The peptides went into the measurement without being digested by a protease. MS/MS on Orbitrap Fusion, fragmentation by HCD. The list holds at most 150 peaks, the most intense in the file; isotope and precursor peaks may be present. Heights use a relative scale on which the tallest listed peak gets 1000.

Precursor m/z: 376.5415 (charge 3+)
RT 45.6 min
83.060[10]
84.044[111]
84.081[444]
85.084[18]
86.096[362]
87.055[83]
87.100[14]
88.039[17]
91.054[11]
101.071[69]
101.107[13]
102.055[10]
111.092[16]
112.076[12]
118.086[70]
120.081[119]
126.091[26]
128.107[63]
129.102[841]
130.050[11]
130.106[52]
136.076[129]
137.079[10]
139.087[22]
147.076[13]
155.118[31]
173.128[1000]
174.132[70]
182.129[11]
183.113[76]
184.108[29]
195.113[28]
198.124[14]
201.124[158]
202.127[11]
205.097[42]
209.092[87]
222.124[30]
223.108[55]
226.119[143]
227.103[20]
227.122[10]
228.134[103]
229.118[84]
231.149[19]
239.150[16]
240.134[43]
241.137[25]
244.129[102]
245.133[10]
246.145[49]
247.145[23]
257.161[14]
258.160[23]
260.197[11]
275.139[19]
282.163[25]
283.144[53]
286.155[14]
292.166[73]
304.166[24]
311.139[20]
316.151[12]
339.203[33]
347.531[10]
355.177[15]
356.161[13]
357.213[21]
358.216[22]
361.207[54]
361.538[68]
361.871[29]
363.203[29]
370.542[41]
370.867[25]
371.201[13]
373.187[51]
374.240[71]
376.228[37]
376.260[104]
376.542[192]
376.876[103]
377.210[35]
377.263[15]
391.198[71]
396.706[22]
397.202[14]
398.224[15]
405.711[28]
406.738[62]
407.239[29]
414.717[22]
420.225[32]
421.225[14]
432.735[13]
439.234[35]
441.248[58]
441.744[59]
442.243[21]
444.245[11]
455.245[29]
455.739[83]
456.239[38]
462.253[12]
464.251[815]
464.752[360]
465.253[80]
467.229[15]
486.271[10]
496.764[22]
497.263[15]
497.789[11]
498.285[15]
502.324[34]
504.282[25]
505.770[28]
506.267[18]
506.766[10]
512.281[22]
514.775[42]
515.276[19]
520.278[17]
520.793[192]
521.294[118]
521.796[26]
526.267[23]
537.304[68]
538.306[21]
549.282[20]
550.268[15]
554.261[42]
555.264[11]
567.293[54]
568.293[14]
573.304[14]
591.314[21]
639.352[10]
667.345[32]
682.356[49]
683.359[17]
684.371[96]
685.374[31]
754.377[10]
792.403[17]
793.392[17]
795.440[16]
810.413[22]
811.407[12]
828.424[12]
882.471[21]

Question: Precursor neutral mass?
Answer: In daltons, 1126.603, from (m/z − 1.00728) × 3.

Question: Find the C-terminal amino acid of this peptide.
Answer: V, that is, valine.

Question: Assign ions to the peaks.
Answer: y1 +V 118.086 | y2 +Q 246.145 | y3 +K 374.240 | y4 +Y 537.304 | y5 +F 684.371 | y6^2 +K 406.738 | y7^2 +D 464.251 | y8^2 +L 520.793 | y8^3 347.531 | b2 +SL 201.124 | b3 +D 316.151 | b4 +K 444.245 | b5 +F 591.314 | b6 +Y 754.377 | b7 +K 882.471 | b7^2 441.744 | b8^2 +Q 505.770 | y2-H2O 228.134 | y2-NH3 229.118 | y3-NH3 357.213 | y4-NH3 520.278 | y5-NH3 667.345 | y6-NH3 795.440 | y6-NH3^2 398.224 | y7-H2O^2 455.245 | y7-NH3^2 455.739 | y8-NH3^2 512.281 | b2-H2O 183.113 | b5-H2O 573.304 | b7-H2O^2 432.735 | b8-H2O^2 496.764 | a2 173.128 | precursor-H2O^3 370.542 | precursor-NH3^3 370.867 | precursor^3 376.542 | internal-DK 244.129 | internal-KQ 257.161 | internal-FY-CO 283.144 | internal-YK 292.166 | internal-FY 311.139 | internal-DKF 391.198 | internal-YKQ 420.225 | internal-KFY 439.234 | internal-LDKF 504.282 | internal-DKFY 554.261 | internal-FYKQ 567.293 | Imm-Q-NH3 84.044 | Imm-K-NH3 84.081 | Imm-L/I 86.096 | Imm-D 88.039 | Imm-Q 101.071 | Imm-K 101.107 | Imm-F 120.081 | Imm-Y 136.076 | Imm-K-NH3 isotope 85.084 | Imm-L/I isotope 87.100 | Imm-Y isotope 137.079 | a2 isotope 174.132 | b2 isotope 202.127 | internal-DK isotope 245.133 | precursor-NH3^3 isotope 371.201 | precursor^3 isotope 376.876 | precursor^3 2nd isotope 377.210 | y6^2 isotope 407.239 | internal-YKQ isotope 421.225 | b7^2 isotope 442.243 | y7-NH3^2 isotope 456.239 | y7^2 isotope 464.752 | y7^2 2nd isotope 465.253 | b8-H2O^2 isotope 497.263 | b8^2 isotope 506.267 | b8^2 2nd isotope 506.766 | y8^2 isotope 521.294 | y8^2 2nd isotope 521.796 | y4 isotope 538.306 | internal-DKFY isotope 555.264 | internal-FYKQ isotope 568.293 | y5 isotope 685.374

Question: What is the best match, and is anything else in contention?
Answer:
#1 SLDKFYKQV (0.99)